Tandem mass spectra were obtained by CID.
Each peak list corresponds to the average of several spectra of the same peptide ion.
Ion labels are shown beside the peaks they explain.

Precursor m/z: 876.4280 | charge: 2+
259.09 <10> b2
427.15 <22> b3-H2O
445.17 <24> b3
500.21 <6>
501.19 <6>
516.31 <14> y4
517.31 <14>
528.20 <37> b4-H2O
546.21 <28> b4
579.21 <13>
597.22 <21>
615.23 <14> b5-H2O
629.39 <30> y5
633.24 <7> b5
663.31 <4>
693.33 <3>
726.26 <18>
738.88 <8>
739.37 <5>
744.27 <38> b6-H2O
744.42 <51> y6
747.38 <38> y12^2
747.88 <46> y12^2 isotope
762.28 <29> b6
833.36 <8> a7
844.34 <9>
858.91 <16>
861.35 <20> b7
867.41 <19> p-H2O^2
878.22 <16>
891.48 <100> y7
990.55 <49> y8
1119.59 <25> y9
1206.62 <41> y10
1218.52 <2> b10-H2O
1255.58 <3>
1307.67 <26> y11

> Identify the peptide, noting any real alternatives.
EEWTSEVFDLELVR
Match probability: 99%

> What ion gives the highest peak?
The annotation at m/z 891.48 is y7, which stands for the last 7 residues (FDLELVR), charge 1+.